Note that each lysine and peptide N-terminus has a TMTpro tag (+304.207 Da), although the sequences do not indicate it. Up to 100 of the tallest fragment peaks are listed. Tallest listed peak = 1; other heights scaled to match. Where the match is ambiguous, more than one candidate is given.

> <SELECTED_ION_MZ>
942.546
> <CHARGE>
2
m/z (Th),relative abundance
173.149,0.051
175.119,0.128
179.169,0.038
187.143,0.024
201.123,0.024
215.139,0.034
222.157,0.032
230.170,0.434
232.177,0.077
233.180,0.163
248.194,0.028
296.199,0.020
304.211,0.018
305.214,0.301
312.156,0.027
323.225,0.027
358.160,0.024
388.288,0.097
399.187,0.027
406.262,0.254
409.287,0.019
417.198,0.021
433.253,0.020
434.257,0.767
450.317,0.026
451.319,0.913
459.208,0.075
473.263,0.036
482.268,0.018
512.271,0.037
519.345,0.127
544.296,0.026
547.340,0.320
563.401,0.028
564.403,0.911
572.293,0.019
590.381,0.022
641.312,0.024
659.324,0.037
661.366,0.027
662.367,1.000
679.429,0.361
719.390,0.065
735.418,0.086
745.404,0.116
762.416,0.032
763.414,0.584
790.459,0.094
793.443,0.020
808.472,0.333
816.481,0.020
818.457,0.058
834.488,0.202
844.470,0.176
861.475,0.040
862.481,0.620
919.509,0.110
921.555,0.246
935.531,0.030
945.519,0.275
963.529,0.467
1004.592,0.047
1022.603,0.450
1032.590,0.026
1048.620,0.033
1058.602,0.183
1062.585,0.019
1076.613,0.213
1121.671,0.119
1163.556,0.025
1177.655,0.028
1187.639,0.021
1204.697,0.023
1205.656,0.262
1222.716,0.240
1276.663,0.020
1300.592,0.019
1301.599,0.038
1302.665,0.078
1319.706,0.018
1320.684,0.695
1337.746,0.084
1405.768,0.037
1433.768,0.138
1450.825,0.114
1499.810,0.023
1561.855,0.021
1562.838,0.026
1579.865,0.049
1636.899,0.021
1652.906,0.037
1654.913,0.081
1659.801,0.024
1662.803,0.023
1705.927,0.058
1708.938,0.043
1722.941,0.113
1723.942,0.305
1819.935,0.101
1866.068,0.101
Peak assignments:
451.319: y1
564.403: y2
679.429: y3
808.472: y4
921.555: y5
1022.603: y6
1121.671: y7
1222.716: y8
1337.746: y9
1450.825: y10
434.257: b1
547.340: b2
662.367: b3
763.414: b4
862.481: b5
963.529: b6
1076.613: b7
1205.656: b8
1320.684: b9
1433.768: b10
790.459: y4-H2O
1004.592: y6-H2O
1204.697: y8-H2O
745.404: b4-H2O
844.470: b5-H2O
945.519: b6-H2O
1058.602: b7-H2O
1187.639: b8-H2O
1302.665: b9-H2O
406.262: a1
519.345: a2
735.418: a4
834.488: a5
935.531: a6
1048.620: a7
1177.655: a8
1405.768: a10
187.143: TL-CO internal
201.123: TV internal
215.139: TL internal
358.160: LED internal
417.198: DTVT internal
459.208: TLED internal
305.214: tag ion
Leading candidate: ELDTVTLEDIK
ID confidence: firm
Elemental formula: C71[13C]14H144N14[15N]4O28; Monoisotopic mass: 1883.0749 Da; Cleavages seen: 10 of 10; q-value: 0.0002; Taxon: Mus musculus; Precursor neutral mass: 1883.077 Da; Stretches of unproven order: none

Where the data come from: Source species: Mus musculus. Cleaved with trypsin. Instrument: Orbitrap Fusion Lumos.